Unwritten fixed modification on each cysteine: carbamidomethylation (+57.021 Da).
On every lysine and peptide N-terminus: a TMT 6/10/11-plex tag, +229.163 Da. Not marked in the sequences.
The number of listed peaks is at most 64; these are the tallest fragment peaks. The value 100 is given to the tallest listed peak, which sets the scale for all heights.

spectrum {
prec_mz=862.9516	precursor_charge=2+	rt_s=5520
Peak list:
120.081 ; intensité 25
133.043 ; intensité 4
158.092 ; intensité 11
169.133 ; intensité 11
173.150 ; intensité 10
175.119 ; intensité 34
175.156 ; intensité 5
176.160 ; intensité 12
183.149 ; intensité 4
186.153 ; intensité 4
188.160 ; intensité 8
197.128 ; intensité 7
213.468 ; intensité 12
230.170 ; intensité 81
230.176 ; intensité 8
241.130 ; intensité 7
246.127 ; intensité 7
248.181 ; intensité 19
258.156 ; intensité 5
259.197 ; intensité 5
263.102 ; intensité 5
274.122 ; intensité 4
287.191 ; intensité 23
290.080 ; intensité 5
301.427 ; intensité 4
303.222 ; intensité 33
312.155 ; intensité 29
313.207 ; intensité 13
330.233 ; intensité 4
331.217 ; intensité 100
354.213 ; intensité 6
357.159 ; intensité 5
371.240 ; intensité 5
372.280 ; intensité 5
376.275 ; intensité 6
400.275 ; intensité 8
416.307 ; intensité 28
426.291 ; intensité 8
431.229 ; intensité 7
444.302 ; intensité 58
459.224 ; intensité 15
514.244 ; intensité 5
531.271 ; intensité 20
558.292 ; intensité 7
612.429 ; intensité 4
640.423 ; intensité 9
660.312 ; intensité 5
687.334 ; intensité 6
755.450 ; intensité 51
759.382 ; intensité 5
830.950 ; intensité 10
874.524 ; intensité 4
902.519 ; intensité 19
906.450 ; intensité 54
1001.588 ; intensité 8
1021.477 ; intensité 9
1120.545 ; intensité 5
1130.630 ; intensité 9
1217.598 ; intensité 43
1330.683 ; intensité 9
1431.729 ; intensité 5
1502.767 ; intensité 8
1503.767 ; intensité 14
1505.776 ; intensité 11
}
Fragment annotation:
y1 +R 175.119
b1 +T 331.217
b2 +L 444.302
b4 +PV 640.423
b5 +D 755.450
b6 +F 902.519
b7 +V 1001.588
b8 +E 1130.630
y1-NH3 158.092
y2-CH4SO 258.156
y3-CH4SO 371.240
y4-CH4SO 531.271
y5-CH4SO 660.312
y6-CH4SO 759.382
y7-CH4SO 906.450
y8-CH4SO 1021.477
y9-CH4SO 1120.545
y10-CH4SO 1217.598
y11-CH4SO 1330.683
b2-H2O 426.291
a1 303.222
a2 416.307
a4 612.429
a6 874.524
prec-CH4SO(2+) 830.950
int(PV-CO) 169.133
int(PV) 197.128
int(CL-CO) 246.127
int(DF) 263.102
int(CL) 274.122
int(EC) 290.080
int(PVD) 312.155
int(PVDF) 459.224
int(PVDFV) 558.292
int(PVDFVE) 687.334
F immonium 120.081
C(cam) immonium 133.043
intact tag 230.170
Suggested sequence: TLPVDFVECLM(+15.99)R
Conf.: 0.99
Alternatives: none in contention
Explained intensity: 78%
Cleavages seen: 8 of 11
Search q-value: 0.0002
Precursor neutral mass: 1723.889 Da
Order not shown by the fragments: P3-V4, C9-M11

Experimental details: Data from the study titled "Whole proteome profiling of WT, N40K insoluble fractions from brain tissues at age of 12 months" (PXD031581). Sample from Mus musculus. The sample: run type: fraction series; material: hippocampus; time: 12 months of age; extract: RIPA-insoluble fraction (8 M urea, 2% SDS); tmt mix: wild type and N40K transgenic; fraction: 25. Digestion enzyme: trypsin. The peptide ions were fragmented by HCD; the mass spectrometer was Q Exactive HF.